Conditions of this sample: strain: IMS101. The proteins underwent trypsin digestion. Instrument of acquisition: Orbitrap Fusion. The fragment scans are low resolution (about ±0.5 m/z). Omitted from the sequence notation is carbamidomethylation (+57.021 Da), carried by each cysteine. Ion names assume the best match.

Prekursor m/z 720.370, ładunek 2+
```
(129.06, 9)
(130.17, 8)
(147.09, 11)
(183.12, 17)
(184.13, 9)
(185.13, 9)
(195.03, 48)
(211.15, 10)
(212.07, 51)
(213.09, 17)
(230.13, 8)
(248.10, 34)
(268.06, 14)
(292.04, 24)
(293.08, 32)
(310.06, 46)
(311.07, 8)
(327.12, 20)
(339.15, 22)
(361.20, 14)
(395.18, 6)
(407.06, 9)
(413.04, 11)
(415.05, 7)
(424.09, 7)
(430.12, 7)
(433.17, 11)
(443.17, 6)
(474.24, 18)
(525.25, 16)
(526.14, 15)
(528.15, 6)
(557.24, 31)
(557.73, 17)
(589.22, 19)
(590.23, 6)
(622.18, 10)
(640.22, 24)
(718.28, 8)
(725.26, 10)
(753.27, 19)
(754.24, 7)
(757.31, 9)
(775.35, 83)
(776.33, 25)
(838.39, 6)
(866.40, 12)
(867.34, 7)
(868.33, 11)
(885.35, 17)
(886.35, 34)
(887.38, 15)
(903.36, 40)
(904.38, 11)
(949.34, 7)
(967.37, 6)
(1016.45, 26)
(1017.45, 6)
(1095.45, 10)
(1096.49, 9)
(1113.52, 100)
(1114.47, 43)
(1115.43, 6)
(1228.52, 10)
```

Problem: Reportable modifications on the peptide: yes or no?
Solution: Nope.

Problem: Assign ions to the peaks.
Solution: 147.09 = y1 +K; 248.10 = y2 +T; 361.20 = y3 +L; 474.24 = y4 +L; 589.22 = y5 +D; 718.28 = y6 +E; 775.35 = y7 +G; 903.36 = y8 +Q; 1016.45 = y9 +L; 1113.52 = y10 +P; 557.24 = y10 2+; 1228.52 = y11 +D; 212.07 = b2 +NP; 327.12 = b3 +D; 424.09 = b4 +P; 129.06 = y1-H2O; 230.13 = y2-H2O; 757.31 = y7-H2O; 885.35 = y8-H2O; 886.35 = y8-NH3; 443.17 = y8-H2O 2+; 195.03 = b2-NH3; 310.06 = b3-NH3; 407.06 = b4-NH3; 949.34 = b9-NH3; 590.23 = y5 13C; 776.33 = y7 13C; 887.38 = y8-NH3 13C; 904.38 = y8 13C; 1017.45 = y9 13C; 1114.47 = y10 13C

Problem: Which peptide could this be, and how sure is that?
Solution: NPDPLQGEDLLTK 0.99

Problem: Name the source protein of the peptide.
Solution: Transcriptional regulator AbrB (Tery_1859, Q114F9), residues 6 to 18.

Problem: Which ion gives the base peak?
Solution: It is y10 at m/z 1113.52: the last 10 residues (PLQGEDLLTK), charge 1+.

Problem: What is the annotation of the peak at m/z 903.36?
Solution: m/z 903.36 is y8: the last 8 residues (QGEDLLTK), charge 1+.